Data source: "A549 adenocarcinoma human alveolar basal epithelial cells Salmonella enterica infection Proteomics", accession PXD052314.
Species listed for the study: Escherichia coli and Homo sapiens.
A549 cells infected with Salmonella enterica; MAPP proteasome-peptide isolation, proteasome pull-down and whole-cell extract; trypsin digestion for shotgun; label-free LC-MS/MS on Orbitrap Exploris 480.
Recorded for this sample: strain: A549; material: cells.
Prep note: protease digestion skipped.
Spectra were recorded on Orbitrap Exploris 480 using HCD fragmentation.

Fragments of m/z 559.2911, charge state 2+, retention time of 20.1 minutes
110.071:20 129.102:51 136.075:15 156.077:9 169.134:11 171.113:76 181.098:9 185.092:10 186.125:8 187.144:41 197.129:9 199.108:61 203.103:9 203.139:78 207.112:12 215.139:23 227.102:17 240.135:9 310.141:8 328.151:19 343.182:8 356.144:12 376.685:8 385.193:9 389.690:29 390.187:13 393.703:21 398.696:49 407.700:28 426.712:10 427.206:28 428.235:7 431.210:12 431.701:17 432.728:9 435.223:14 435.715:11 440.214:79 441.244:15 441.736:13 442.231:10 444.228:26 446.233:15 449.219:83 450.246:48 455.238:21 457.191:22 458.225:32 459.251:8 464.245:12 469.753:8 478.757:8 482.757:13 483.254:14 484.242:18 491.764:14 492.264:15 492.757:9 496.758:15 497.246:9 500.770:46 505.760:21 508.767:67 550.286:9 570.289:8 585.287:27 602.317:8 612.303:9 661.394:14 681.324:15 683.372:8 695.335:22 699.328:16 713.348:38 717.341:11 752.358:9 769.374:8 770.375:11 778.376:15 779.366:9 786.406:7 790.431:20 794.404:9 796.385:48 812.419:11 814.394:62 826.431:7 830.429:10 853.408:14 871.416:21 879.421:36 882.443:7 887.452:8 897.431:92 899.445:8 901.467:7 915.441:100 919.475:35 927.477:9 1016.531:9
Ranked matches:
#1 TPEEKQTTIA, very strong, 99%
Modified residues: none; Chemical formula: C47H80N12O19; Bonds covered: 8 of 9; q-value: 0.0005; Stretches of unproven order: I9-A10
Annotated peaks: 171.113 (a2) | 181.098 (b2-H2O) | 185.092 (internal TT-H2O) | 187.144 (internal TI-CO) | 197.129 (internal TI-H2O) | 199.108 (b2) | 203.103 (internal TT) | 203.139 (y2) | 215.139 (internal TI) | 227.102 (internal PE) | 310.141 (b3-H2O) | 328.151 (b3) | 356.144 (internal PEE) | 398.696 (b7-H2O²⁺) | 407.700 (b7²⁺) | 449.219 (b8-H2O²⁺) | 457.191 (b4) | 458.225 (b8²⁺) | 484.242 (internal PEEK) | 505.760 (b9-H2O²⁺) | 508.767 (y9²⁺) | 550.286 (precursor-H2O²⁺) | 585.287 (b5) | 612.303 (internal PEEKQ) | 661.394 (y6) | 695.335 (b6-H2O) | 713.348 (b6) | 790.431 (y7) | 796.385 (b7-H2O) | 814.394 (b7) | 887.452 (a8) | 897.431 (b8-H2O) | 901.467 (y8-H2O) | 915.441 (b8) | 919.475 (y8) | 1016.531 (y9)